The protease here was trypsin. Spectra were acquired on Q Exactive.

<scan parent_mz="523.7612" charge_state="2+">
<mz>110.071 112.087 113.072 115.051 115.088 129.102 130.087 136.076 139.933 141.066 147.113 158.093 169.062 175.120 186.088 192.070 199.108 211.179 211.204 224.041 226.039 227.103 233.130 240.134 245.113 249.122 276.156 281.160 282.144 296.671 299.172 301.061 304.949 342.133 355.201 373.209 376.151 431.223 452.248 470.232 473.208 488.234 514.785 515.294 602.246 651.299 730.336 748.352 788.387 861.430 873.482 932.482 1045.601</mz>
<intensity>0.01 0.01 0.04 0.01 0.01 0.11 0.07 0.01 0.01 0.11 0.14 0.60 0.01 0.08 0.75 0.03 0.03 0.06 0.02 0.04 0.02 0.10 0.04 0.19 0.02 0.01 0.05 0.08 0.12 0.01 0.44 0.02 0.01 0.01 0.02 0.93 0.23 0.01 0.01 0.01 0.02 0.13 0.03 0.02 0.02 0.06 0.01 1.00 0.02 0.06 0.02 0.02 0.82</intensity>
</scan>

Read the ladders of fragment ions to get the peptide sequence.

Precursor neutral mass is 1045.508 Da (m/z 523.7612, charge state 2+).

With water plus a proton (19.018) as the starting point, the y ladder from the C-terminus reads:
y1 147.113: +128.095 = K
y2 276.156: +129.043 = E
y3 373.209: +97.053 = P
y4 488.234: +115.025 = D
y5 651.299: +163.065 = Y
y6 748.352: +97.053 = P
y7 861.430: +113.078 = L/I
y8 932.482: +71.052 = A
From the last y ion up to MH+: 114.03 = N

b ladder from the N-terminus, baseline proton = 1.007:
b2 186.088: +185.081 = a gap (could be A + N, or G + Q, in either order)
b3 299.172: +113.084 = L/I

Peptide match NAIPYDPEK; calc. mass 1045.508 Da. Telling L from I takes more than these masses.

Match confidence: 99%
Peak labels: y_1 = 147.113, y_2 = 276.156, y_3 = 373.209, y_4 = 488.234, y_5 = 651.299, y_6 = 748.352, y_7 = 861.430, y_7++ = 431.223, y_8 = 932.482, b_2 = 186.088, b_3 = 299.172, y_1-H2O = 129.102, y_1-NH3 = 130.087, y_3-H2O = 355.201, y_6-H2O = 730.336, b_2-NH3 = 169.062, b_3-H2O = 281.160, b_3-NH3 = 282.144, a_2 = 158.093, internal-PE-CO = 199.108, internal-PE = 227.103, internal-DPE = 342.133, internal-PYD = 376.151, internal-PYDP = 473.208, internal-PYDPE = 602.246, Y immonium = 136.076